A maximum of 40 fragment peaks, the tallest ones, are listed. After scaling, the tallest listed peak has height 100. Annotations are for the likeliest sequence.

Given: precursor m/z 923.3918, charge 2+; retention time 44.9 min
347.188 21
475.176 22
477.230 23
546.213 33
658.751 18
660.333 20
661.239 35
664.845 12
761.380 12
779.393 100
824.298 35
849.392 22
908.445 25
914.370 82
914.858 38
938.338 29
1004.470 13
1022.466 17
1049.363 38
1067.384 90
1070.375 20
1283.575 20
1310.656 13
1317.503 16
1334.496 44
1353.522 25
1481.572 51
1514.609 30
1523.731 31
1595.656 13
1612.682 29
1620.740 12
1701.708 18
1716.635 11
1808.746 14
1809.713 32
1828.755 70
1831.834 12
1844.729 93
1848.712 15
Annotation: 347.188 y3 +LNT | 779.393 y7 | 908.445 y8 +E | 1022.466 y9 +N | 475.176 b4 | 546.213 b5 +A | 661.239 b6 +D | 824.298 b7 +Y | 938.338 b8 +N | 1067.384 b9 +E | 1612.682 b14 | 477.230 y4-NH3 | 761.380 y7-H2O | 1004.470 y9-H2O | 1514.609 y13-NH3 | 1049.363 b9-H2O | 1334.496 b12-H2O | 1481.572 b13-H2O | 1595.656 b14-NH3 | 914.370 precursor-H2O²⁺ | 660.333 PTSFLN internal
Best candidate: AGWC[Carbamidomethyl]ADYNEPTSFLNT
Match confidence: confident
Monoisotopic mass: 1844.7676 Da; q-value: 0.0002; Measured neutral mass: 1844.769 Da

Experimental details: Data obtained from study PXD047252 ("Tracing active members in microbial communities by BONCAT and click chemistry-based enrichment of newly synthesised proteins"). The study covers Saccharomyces cerevisiae and Escherichia coli str. K-12 substr. W3110. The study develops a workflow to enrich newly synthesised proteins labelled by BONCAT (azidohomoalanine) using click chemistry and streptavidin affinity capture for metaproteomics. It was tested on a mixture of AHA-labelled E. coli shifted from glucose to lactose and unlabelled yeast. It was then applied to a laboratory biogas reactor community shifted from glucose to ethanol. Sample conditions: extract: newly synthesised protein eluate (amino acid-blocked streptavidin beads). Protease: trypsin. Recorded on Bruker Daltonics timsTOF series.